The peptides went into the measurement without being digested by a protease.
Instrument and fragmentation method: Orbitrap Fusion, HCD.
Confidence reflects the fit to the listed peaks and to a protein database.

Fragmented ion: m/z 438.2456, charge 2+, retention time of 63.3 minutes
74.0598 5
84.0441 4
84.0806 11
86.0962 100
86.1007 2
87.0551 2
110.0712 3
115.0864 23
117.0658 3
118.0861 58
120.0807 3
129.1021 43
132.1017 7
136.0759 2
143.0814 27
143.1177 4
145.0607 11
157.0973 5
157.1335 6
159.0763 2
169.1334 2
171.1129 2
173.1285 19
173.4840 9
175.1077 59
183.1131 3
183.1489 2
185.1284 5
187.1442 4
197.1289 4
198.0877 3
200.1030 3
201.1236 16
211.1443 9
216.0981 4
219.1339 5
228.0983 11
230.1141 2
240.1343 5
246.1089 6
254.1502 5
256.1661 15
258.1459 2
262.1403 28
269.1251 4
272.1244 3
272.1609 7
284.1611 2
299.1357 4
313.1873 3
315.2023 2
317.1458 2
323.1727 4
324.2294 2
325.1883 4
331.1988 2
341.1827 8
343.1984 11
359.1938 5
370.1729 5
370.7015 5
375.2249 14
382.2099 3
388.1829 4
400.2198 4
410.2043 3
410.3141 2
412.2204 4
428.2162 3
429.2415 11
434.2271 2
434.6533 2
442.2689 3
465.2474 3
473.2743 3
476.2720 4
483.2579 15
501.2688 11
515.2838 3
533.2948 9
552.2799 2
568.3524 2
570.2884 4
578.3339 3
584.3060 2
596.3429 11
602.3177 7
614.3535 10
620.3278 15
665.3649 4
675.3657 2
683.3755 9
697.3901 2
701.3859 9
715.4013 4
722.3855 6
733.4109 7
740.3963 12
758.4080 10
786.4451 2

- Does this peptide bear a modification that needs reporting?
  Modifications to report: none.

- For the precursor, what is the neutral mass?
  Applying (m/z − 1.00728) × 2 yields 874.477 Da.

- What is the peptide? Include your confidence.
  AALSGTLSGV, almost certain, 99%

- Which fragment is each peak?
  74.0598	imm. T
86.0962	imm. L/I
115.0864	a2
117.0658	internal-SG-CO
118.0861	y1
143.0814	b2
145.0607	internal-SG
157.0973	y2-H2O
157.1335	internal-AL-CO
159.0763	internal-GT
173.1285	internal-LS-CO
175.1077	y2
183.1131	internal-LS-H2O
185.1284	internal-AL
201.1236	internal-LS
228.0983	internal-SGT-H2O
240.1343	internal-LSG-H2O
246.1089	internal-SGT
254.1502	internal-ALS-H2O
256.1661	b3
258.1459	internal-LSG
262.1403	y3
272.1609	internal-ALS
315.2023	a4
325.1883	b4-H2O
343.1984	b4
359.1938	internal-LSGT
375.2249	y4
382.2099	b5-H2O
400.2198	b5
429.2415	precursor-H2O^2+
473.2743	a6
476.2720	y5
483.2579	b6-H2O
501.2688	b6
515.2838	y6-H2O
533.2948	y6
596.3429	b7-H2O
602.3177	y7-H2O
614.3535	b7
620.3278	y7
683.3755	b8-H2O
701.3859	b8
715.4013	y8-H2O
733.4109	y8
740.3963	b9-H2O
758.4080	b9
786.4451	y9-H2O

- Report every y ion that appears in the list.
  y1, y2, y3, y4, y5, y6, y7 and y8.

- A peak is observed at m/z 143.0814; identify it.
  Peak m/z 143.0814 -> b2: the first 2 residues (AA), charge 1+.

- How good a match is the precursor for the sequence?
  The theoretical m/z is 438.2453, which gives an error of +0.7 ppm.